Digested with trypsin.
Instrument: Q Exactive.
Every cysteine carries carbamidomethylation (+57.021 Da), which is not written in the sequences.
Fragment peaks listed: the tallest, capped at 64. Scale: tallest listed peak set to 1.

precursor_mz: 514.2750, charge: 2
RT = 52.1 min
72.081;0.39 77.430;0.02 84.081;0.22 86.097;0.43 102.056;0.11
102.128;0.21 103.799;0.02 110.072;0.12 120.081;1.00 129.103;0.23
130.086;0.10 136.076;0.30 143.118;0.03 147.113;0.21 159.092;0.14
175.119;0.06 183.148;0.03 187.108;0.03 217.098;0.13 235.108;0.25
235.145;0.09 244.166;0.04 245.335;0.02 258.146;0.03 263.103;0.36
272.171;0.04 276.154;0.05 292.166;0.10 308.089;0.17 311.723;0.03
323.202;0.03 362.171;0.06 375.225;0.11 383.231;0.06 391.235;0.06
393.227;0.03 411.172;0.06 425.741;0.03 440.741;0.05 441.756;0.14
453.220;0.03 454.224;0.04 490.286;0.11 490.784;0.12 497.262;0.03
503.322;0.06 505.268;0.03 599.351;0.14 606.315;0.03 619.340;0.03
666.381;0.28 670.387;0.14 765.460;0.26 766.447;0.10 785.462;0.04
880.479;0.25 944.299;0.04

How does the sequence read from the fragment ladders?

The precursor m/z of 514.2750 at charge 2+ translates to a neutral mass of 1026.535 Da.

Take water plus a proton (19.018) as the start and read the y series from the C-terminus:
y1 147.113: +128.095 = K
y2 276.154: +129.041 = E
y3 375.225: +99.071 = V
y4 503.322: +128.097 = K
y5 666.381: +163.059 = Y
y6 765.460: +99.079 = V
y7 880.479: +115.019 = D
The whole peptide (MH+) lies 147.06 above the last y ion, matching F

The b series is read from the N-terminus and starts from a proton (1.007):
b2 263.103: +262.096 = a gap (could be D + F, or M + M, in either order)
b3 362.171: +99.068 = V

matched_peptide = FDVYKVEK; calculated_mass = 1026.539 Da.

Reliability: confident
Labelled peaks:
F immonium	120.08
V immonium	72.08
b2	263.10
Y immonium	136.08
y5	666.38
y6	765.46
y7	880.48
a2	235.11
y1-18	129.10
K-17 immonium	84.08
y1	147.11
E immonium	102.06
y3	375.23
y1-17	130.09
internal YK	292.17
b3	362.17
y4	503.32
y6^2	383.23
internal VYK	391.24
y7^2	440.74
y2	276.15
parent-18^2	505.27
y2-18	258.15